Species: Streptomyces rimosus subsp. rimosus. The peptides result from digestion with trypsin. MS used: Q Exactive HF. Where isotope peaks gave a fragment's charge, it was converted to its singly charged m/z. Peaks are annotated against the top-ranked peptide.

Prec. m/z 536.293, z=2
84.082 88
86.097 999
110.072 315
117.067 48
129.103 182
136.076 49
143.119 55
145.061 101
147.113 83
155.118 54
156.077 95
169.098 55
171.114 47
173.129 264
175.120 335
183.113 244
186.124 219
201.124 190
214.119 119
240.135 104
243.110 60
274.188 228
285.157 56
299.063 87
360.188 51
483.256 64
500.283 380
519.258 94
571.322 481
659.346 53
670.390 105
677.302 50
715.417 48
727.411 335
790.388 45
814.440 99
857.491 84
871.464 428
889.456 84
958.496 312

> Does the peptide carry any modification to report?
No, none to report.

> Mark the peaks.
L/I immonium at 86.097 | int SG-CO at 117.067 | int VA-CO at 143.119 | int SG at 145.061 | int AP at 169.098 | int VA at 171.114 | a2 at 173.129 | y1 at 175.120 | b2-H2O at 183.113 | b2 at 201.124 | b3-H2O at 240.135 | y2 at 274.188 | b6-H2O at 483.256 | y4 at 500.283 | y5 at 571.322 | y6 at 670.390 | y7 at 727.411 | y8 at 814.440 | y9 at 871.464 | y10 at 958.496

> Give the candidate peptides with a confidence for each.
LSGSGVAPEVR (prob. 99%)

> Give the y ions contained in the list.
y1, y2, y4, y5, y6, y7, y8, y9 and y10.

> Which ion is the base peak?
mz=86.097; ion=L/I immonium; description=the immonium ion of leucine or isoleucine

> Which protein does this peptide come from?
non-specific serine/threonine protein kinase (SRIMR7_28700, A0ABY3Z7P0), residues 297 to 307.

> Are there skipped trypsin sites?
Zero missed sites.